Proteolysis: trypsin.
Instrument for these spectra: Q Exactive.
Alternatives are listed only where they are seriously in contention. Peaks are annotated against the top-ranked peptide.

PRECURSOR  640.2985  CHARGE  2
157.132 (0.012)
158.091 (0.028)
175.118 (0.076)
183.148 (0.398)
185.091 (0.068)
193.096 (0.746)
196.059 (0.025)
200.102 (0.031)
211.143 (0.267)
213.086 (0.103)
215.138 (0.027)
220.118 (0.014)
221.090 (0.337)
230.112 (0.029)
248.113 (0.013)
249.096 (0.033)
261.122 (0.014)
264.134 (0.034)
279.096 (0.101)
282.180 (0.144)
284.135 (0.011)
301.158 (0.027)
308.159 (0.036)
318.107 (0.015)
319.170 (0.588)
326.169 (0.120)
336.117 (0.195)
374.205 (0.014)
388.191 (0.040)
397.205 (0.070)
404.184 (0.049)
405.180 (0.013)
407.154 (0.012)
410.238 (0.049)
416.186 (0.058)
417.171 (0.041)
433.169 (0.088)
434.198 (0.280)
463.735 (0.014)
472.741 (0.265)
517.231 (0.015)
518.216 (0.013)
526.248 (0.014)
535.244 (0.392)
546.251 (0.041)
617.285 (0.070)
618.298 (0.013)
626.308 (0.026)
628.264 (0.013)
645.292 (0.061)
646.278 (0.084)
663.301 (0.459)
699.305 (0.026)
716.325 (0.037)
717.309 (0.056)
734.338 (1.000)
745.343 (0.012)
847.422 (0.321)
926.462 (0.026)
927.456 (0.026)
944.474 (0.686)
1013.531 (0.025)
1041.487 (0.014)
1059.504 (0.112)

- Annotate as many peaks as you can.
  158.091 -> y(1)-NH3+, 175.118 -> y(1)+, 183.148 -> internal PL-CO, 185.091 -> internal DP-CO, 193.096 -> a(2)+, 200.102 -> internal AQ, 211.143 -> internal PL, 213.086 -> internal DP, 221.090 -> b(2)+, 230.112 -> internal QT, 279.096 -> internal YD, 282.180 -> internal PLA, 301.158 -> y(3)-H2O+, 318.107 -> b(3)-H2O+, 319.170 -> y(3)+, 326.169 -> internal DPL, 336.117 -> b(3)+, 397.205 -> internal DPLA, 410.238 -> internal PLAQ, 416.186 -> y(4)-H2O+, 417.171 -> y(4)-NH3+, 433.169 -> b(4)+, 434.198 -> y(4)+, 463.735 -> y(9)-H2O++, 472.741 -> y(9)++, 517.231 -> y(5)-H2O+, 518.216 -> y(5)-NH3+, 535.244 -> y(5)+, 546.251 -> b(5)+, 617.285 -> b(6)+, 626.308 -> internal PLAQTN[Deamidated], 645.292 -> y(6)-H2O+, 646.278 -> y(6)-NH3+, 663.301 -> y(6)+, 716.325 -> y(7)-H2O+, 717.309 -> y(7)-NH3+, 734.338 -> y(7)+, 745.343 -> b(7)+, 847.422 -> y(8)+, 926.462 -> y(9)-H2O+, 927.456 -> y(9)-NH3+, 944.474 -> y(9)+, 1041.487 -> y(10)-H2O+, 1059.504 -> y(10)+

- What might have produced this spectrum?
  1) GYDPLAQTN[Deamidated]GSR, probability 99%

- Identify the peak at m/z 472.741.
  Ion: y(9)++. m/z: 472.741. Corresponds to the last 9 residues (PLAQTNGSR), charge 2+.

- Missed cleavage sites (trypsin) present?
  Zero.